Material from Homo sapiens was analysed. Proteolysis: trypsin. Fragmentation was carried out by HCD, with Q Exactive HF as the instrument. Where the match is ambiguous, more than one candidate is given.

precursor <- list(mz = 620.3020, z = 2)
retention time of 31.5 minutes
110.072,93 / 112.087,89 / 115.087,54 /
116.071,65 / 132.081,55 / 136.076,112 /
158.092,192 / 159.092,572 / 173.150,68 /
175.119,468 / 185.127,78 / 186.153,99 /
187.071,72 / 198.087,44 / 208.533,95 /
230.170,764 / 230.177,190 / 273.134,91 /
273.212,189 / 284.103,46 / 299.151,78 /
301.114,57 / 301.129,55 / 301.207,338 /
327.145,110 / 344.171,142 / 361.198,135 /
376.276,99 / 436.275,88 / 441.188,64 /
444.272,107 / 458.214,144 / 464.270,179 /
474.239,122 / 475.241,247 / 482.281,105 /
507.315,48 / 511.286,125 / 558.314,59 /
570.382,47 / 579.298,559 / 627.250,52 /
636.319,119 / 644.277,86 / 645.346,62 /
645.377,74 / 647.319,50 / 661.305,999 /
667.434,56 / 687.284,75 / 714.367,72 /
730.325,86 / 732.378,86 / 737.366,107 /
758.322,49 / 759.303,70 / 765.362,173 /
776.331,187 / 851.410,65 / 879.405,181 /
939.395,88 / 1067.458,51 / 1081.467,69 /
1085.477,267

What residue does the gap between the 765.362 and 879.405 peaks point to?
A gap of 114.043 fits asparagine (N), residue mass 114.043.

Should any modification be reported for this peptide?
Yes, this peptide carries a TMT 6/10/11-plex tag on the N-terminus and deamidation on N3.

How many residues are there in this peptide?
The peptide is 8 residues long.

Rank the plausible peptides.
[TMT6plex]-AYN[Deamidated]GENWR
P(correct): 99%

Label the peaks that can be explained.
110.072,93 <unassigned> / 112.087,89 <imm R-17> / 115.087,54 <unassigned> /
116.071,65 <unassigned> / 132.081,55 <unassigned> / 136.076,112 <imm Y> /
158.092,192 <y1-17> / 159.092,572 <imm W> / 173.150,68 <unassigned> /
175.119,468 <y1> / 185.127,78 <unassigned> / 186.153,99 <unassigned> /
187.071,72 <int. GE> / 198.087,44 <unassigned> / 208.533,95 <unassigned> /
230.170,764 <tag ion> / 230.177,190 <unassigned> / 273.134,91 <int. NW-28> /
273.212,189 <a1> / 284.103,46 <unassigned> / 299.151,78 <unassigned> /
301.114,57 <int. GEN> / 301.129,55 <int. NW> / 301.207,338 <b1> /
327.145,110 <unassigned> / 344.171,142 <y2-17> / 361.198,135 <y2> /
376.276,99 <unassigned> / 436.275,88 <a2> / 441.188,64 <unassigned> /
444.272,107 <unassigned> / 458.214,144 <y3-17> / 464.270,179 <b2> /
474.239,122 <unassigned> / 475.241,247 <y3> / 482.281,105 <unassigned> /
507.315,48 <unassigned> / 511.286,125 <unassigned> / 558.314,59 <unassigned> /
570.382,47 <unassigned> / 579.298,559 <b3> / 627.250,52 <unassigned> /
636.319,119 <b4> / 644.277,86 <y5-17> / 645.346,62 <unassigned> /
645.377,74 <unassigned> / 647.319,50 <unassigned> / 661.305,999 <y5> /
667.434,56 <unassigned> / 687.284,75 <unassigned> / 714.367,72 <unassigned> /
730.325,86 <unassigned> / 732.378,86 <unassigned> / 737.366,107 <a5> /
758.322,49 <y6-18> / 759.303,70 <y6-17> / 765.362,173 <b5> /
776.331,187 <y6> / 851.410,65 <a6> / 879.405,181 <b6> /
939.395,88 <y7> / 1067.458,51 <unassigned> / 1081.467,69 <unassigned> /
1085.477,267 <unassigned>

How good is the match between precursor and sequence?
The m/z calculates to 620.3014, so the error is +0.9 ppm.

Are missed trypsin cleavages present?
No missed sites.

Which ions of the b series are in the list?
b1, b2, b3, b4, b5 and b6.

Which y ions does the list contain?
y1, y2, y3, y5, y6 and y7.